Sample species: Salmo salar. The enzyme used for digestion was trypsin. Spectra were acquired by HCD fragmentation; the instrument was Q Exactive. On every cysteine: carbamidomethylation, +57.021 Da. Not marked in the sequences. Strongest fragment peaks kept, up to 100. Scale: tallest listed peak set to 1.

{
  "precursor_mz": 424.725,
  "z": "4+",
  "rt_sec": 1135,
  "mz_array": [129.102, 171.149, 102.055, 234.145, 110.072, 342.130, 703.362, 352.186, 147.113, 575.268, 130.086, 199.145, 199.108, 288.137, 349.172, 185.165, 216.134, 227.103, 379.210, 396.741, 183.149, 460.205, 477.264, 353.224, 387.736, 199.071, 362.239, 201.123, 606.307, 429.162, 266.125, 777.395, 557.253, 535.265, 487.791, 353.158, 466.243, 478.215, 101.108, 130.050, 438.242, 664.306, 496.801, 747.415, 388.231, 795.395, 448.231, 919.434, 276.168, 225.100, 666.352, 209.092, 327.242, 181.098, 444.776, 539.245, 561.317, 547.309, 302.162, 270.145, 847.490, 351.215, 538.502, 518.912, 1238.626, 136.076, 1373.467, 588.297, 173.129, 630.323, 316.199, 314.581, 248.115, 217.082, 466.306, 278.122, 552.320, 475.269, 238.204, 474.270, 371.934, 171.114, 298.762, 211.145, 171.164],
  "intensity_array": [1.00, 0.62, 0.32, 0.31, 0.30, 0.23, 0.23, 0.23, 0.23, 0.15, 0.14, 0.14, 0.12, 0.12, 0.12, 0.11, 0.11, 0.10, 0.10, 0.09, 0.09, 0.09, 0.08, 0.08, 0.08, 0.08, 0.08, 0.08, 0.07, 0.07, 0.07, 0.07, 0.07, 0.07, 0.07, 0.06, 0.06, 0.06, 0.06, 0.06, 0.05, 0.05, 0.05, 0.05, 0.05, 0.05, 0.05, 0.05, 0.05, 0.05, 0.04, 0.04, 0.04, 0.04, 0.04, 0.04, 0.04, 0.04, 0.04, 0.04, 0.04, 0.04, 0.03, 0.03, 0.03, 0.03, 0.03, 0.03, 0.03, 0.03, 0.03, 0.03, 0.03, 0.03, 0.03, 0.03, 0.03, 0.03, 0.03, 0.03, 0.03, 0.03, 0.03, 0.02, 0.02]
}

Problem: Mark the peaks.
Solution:
| m/z | ion |
|---|---|
| 147.11 | y1 +K |
| 234.15 | y2 +S |
| 349.17 | y3 +D |
| 478.22 | y4 +E |
| 575.27 | y5 +P |
| 288.14 | y5^2+ |
| 327.24 | b3 +KVV |
| 353.22 | b7^2+ |
| 396.74 | b8^2+ +S |
| 496.80 | b10^2+ +LS |
| 561.32 | b11^2+ +E |
| 129.10 | y1-H2O |
| 130.09 | y1-NH3 |
| 216.13 | y2-H2O |
| 460.21 | y4-H2O |
| 557.25 | y5-H2O |
| 211.15 | b2-NH3 |
| 387.74 | b8-H2O^2+ |
| 388.23 | b8-NH3^2+ |
| 487.79 | b10-H2O^2+ |
| 552.32 | b11-H2O^2+ |
| 101.11 | a1 |
| 266.13 | int(GAH) |
| 342.13 | int(PED) |
| 353.16 | int(GAHS) |
| 379.21 | int(LGAH) |
| 429.16 | int(PEDS) |
| 102.06 | Imm-E |
| 110.07 | Imm-H |

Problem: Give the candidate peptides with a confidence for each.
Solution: KVVLGAHSLSEPEDSK
Estimated probability: 90%

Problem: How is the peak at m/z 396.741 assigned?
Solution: The ion b8^2+ accounts for m/z 396.741: the first 8 residues (KVVLGAHS), charge 2+.

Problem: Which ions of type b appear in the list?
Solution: b3, b7, b8, b10 and b11.